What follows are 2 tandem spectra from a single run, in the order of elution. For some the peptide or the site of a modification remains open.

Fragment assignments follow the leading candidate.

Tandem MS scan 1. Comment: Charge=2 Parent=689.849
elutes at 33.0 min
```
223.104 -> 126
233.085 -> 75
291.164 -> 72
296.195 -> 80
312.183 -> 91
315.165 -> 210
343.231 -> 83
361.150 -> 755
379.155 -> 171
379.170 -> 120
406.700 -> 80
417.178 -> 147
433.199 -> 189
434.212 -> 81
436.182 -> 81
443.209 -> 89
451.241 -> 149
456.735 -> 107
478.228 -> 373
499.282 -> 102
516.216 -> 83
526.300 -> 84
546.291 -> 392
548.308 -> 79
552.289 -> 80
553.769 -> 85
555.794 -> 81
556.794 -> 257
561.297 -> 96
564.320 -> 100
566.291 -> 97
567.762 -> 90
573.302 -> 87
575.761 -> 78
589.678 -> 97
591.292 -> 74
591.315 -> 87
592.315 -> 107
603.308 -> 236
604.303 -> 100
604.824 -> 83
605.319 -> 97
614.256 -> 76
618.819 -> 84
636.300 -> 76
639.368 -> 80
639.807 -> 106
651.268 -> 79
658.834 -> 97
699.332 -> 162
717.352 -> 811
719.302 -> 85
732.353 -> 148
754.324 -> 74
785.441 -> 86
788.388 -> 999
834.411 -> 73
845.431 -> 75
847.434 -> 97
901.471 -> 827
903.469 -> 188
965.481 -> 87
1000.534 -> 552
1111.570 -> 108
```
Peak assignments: nothing assigned
Best match: unknown

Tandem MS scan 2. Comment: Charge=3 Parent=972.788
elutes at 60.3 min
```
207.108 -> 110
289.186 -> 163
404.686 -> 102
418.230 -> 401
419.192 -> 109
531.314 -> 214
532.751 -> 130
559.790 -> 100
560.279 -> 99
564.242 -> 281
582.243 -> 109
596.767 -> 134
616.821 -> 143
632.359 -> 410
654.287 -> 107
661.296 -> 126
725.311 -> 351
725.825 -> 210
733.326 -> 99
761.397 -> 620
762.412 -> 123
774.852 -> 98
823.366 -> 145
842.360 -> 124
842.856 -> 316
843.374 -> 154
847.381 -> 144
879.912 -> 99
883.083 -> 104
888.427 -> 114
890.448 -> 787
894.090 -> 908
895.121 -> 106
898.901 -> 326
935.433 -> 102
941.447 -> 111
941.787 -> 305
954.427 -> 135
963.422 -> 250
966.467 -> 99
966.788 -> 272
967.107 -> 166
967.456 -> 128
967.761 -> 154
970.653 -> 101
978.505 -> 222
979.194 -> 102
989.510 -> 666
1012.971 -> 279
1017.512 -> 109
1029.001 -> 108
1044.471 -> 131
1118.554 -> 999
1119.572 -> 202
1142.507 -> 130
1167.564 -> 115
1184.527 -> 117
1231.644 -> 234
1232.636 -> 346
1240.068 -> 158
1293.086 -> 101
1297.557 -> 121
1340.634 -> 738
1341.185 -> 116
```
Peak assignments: nothing assigned
Best match: unknown
A peptide near this m/z would explain some peaks: SFPSYYTSHVQEEQIEVEETIEAAK, 3+, precursor 972.12. Ions: y3+ 289.186, y4+ 418.230, b4+ 419.192, y5+ 531.314, y6+ 632.359, y8+ 890.448, y9+ 989.510, y10+ 1118.554, y11+ 1231.644

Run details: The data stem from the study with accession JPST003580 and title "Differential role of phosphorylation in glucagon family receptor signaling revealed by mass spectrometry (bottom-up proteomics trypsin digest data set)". The sample derives from Homo sapiens. Recorded for this sample: strain: FreeStyle 293-F; material: cells; treatment: vehicle (DMSO); time: 10 min. Cleavage enzyme: trypsin.